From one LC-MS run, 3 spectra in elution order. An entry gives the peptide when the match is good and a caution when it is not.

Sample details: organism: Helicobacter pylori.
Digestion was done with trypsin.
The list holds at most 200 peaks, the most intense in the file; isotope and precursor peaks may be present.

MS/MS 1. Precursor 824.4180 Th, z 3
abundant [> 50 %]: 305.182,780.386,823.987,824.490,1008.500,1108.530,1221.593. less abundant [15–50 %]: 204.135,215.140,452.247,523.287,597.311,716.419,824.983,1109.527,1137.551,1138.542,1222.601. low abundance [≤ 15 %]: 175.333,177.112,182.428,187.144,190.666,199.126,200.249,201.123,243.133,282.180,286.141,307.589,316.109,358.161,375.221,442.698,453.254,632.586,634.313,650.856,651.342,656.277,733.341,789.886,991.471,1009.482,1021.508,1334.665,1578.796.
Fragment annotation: none made
Best hit: no peptide assigned
Precursor neutral mass: 2470.232 Da

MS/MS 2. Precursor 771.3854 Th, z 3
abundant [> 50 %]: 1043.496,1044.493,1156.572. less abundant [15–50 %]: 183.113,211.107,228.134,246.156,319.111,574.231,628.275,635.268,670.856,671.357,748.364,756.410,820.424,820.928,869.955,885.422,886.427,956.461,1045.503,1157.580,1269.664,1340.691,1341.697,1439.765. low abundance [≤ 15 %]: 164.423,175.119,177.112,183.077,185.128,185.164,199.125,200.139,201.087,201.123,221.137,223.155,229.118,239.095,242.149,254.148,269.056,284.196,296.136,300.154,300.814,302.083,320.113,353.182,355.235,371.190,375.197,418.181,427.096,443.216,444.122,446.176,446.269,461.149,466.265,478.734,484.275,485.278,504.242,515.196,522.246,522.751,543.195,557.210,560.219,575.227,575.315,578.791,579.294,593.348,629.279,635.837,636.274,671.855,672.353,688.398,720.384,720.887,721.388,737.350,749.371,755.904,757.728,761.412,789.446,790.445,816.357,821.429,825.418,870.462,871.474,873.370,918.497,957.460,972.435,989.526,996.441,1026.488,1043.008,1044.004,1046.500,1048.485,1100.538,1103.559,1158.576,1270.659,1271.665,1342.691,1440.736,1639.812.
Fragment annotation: 175.119 (y(1)), 246.156 (y(2)), 446.269 (y(4)), 575.315 (y(5)), 688.398 (y(6)), 789.446 (y(7)), 918.497 (y(8)), 989.526 (y(9)), 185.128 (b(2)), 284.196 (b(3)), 790.445 (y(7)+i)
Best hit: LAVFDFDSTLVDAETIESLAR - strong, 90%
Precursor neutral mass: 2311.134 Da

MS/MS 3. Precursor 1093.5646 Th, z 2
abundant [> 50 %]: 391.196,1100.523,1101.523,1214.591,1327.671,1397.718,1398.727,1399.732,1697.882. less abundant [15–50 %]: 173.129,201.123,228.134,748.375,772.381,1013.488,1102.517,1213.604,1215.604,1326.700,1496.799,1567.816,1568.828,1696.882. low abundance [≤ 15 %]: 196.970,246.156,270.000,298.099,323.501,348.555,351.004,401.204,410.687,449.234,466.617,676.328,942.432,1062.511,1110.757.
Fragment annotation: 246.156 (y(2)), 748.375 (y(6)), 942.432 (y(7)), 1013.488 (y(8)), 1100.523 (y(9)), 1213.604 (y(10)), 1326.700 (y(11)), 1397.718 (y(12)), 1496.799 (y(13)), 1567.816 (y(14)), 1696.882 (y(15)), 228.134 (b(2)), 391.196 (b(3)), 772.381 (b(7)-NH3), 173.129 (int IS-CO), 201.123 (int IS), 1101.523 (y(9)+i), 1102.517 (y(9)+2i), 1398.727 (y(12)+i), 1399.732 (y(12)+2i), 1568.828 (y(14)+i)
Best hit: LNYVEAVALISAH[Carbamidomethyl]IMEEAR - moderate, 70%
Precursor neutral mass: 2185.115 Da